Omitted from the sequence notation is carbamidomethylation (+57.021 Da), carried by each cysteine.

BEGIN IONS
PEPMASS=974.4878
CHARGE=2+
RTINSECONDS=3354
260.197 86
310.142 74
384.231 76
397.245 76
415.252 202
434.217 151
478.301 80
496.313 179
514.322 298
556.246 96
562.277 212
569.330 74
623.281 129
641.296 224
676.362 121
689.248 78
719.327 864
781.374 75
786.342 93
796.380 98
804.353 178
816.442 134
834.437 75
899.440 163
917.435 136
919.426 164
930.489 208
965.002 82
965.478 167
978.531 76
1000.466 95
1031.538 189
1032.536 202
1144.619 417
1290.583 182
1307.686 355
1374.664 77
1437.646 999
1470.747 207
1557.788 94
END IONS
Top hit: FGVSSYYLTNADELQIK
Match probability: 99%
PTMs: none
Chemical formula: C89H134N20O29
Calculated monoisotopic mass: 1946.9626 Da
Precursor error: -0.8 ppm
Matched intensity: 38%
Bond coverage: 8 of 16
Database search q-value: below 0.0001
Neutral mass: 1946.961 Da
Fragment matches:
260.197,y2
623.281,b6-H2O
641.296,b6
786.342,b7-H2O
804.353,b7
816.442,y7
917.435,b8
930.489,y8
965.478,precursor-H2O 2+
1031.538,y9
1032.536,y9 isotope
1144.619,y10
1307.686,y11
1470.747,y12
1557.788,y13

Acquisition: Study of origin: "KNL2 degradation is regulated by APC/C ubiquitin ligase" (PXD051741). Biological source: Arabidopsis thaliana. Sample details: extract: IgG bead affinity purification, in-gel tryptic digest. For digestion, trypsin was used. Acquisition was done on maXis.